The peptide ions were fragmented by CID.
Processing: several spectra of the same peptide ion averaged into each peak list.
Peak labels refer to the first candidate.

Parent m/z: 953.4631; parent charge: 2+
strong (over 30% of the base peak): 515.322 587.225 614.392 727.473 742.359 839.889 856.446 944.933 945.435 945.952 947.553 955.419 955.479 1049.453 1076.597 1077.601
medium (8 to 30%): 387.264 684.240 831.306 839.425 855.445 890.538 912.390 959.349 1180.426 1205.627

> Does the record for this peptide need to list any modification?
Nope.

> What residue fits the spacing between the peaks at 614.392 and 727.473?
Subtraction gives 113.081, which matches the residue mass of leucine or isoleucine (L/I) (113.084).

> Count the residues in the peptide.
16 amino acid residues.

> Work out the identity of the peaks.
| m/z | ion |
|---|---|
| 387.264 | y3 +VIR |
| 515.322 | y4 +Q |
| 614.392 | y5 +V |
| 727.473 | y6 +L |
| 890.538 | y7 +Y |
| 947.553 | y8 +G |
| 1076.597 | y9 +E |
| 1205.627 | y10 +E |
| 839.889 | y14++ |
| 587.225 | b5 |
| 959.349 | b8 +NEE |
| 684.240 | b6-NH3 |
| 944.933 | precursor-NH3++ |
| 945.435 | precursor-NH3++ iso1 |
| 945.952 | precursor-NH3++ iso2 |
| 1077.601 | y9 iso1 |

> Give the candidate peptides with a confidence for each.
LNEDDNEEGYLVQVIR
ID confidence: 0.99
Other possibilities: none in contention

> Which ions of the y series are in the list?
y3, y4, y5, y6, y7, y8, y9, y10 and y14.

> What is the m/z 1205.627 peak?
That's y10 at m/z 1205.627, in other words the last 10 residues (EEGYLVQVIR), charge 1+.